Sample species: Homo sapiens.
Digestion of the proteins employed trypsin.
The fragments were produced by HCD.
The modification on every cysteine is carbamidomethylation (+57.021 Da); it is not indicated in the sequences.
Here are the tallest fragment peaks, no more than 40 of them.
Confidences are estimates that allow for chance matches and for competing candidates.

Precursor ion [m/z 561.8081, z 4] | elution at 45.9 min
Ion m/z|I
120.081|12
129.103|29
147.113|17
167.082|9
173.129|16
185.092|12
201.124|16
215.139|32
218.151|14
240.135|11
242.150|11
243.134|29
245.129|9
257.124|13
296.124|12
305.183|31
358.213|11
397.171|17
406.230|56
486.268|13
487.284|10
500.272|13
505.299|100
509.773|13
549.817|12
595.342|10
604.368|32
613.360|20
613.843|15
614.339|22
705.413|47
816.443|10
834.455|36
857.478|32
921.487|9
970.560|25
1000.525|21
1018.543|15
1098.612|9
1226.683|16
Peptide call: LEEKLPFLQQPSETVVTSAK
Confidence: almost certain, 99%
Modified residues: none
Formula: C101H166N24O33
Monoisotopic mass: 2243.2049 Da
Error: -0.7 ppm
Bonds covered: 16 of 19
From protein: Perilipin-5 (PLIN5, Q00G26)
Location: 100-119
Observed mass: 2243.203 Da
Order not fixed by the main ion series: L1-E2, E3-K4, P6-F7
Assigned peaks:
120.08 immonium F
129.10 y1-H2O
147.11 y1
167.08 int PS-H2O
185.09 int PS
201.12 y2-NH3
215.14 a2
218.15 y2
242.15 int LQ
243.13 b2
245.13 int PF
257.12 int QQ
305.18 y3
358.21 int LPF
406.23 y4
486.27 int PFLQ
487.28 y5-H2O
500.27 b4
505.30 y5
509.77 y10 2+
549.82 b9 2+
595.34 b5-H2O
604.37 y6
613.36 b5
613.84 b10 2+
614.34 b10 2+ iso1
705.41 y7
816.44 y15 2+
834.46 y8
857.48 b7
921.49 y9
970.56 b8
1000.53 y10-H2O
1018.54 y10
1098.61 b9
1226.68 b10